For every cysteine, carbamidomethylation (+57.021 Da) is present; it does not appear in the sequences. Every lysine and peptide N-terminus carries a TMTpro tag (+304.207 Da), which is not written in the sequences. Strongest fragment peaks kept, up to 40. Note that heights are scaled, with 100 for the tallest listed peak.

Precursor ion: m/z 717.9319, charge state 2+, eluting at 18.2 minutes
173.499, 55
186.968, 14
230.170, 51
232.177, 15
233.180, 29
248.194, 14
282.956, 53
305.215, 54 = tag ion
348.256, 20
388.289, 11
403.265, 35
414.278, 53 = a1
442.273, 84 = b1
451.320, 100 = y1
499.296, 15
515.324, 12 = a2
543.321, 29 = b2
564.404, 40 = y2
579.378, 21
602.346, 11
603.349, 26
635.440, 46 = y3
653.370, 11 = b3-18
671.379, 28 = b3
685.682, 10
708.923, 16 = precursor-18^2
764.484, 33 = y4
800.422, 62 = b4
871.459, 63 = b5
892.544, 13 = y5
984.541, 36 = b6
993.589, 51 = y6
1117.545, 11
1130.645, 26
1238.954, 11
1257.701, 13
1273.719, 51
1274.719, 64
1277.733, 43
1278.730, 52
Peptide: HTQEALK
How sure: 99%
Alternative assignments: none found
Theoretical neutral mass: 1433.8488 Da; Precursor error: +0.3 ppm; Measured neutral mass: 1433.849 Da; Order taken from the database: none

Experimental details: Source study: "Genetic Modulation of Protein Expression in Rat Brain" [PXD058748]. Origin (species): Rattus norvegicus. Sample conditions: material: whole brain. Proteins were proteolysed with trypsin. Instrument: Orbitrap Fusion (fragmentation by HCD).